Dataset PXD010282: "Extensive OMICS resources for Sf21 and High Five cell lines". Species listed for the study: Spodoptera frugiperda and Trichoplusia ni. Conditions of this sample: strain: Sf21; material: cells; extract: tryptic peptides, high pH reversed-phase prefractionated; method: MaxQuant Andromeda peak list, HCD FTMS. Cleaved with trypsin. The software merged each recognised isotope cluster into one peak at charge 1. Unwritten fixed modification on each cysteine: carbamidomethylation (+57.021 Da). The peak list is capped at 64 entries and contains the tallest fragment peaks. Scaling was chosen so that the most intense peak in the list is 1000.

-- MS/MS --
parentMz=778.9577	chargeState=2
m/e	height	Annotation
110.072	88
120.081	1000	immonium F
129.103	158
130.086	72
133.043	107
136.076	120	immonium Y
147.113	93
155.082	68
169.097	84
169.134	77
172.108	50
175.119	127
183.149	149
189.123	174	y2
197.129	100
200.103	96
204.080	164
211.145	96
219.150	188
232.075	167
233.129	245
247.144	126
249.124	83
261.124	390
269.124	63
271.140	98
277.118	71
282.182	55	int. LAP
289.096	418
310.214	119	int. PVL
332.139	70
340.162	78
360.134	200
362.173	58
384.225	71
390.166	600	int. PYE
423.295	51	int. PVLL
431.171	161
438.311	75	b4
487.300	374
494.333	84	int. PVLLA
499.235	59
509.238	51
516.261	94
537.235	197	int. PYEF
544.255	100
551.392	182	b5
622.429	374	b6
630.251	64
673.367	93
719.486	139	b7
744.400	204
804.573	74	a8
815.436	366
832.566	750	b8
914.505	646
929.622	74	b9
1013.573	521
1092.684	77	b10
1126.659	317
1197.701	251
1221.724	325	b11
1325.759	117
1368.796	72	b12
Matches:
  KPVLLAPIPYEFVA, probability 99%
Mass error: -0.4 ppm
Backbone bonds with an ion: 9 of 13
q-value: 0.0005
Peptide ends: one end was not made by the enzyme
Stretches of unproven order: K1-L4, V13-A14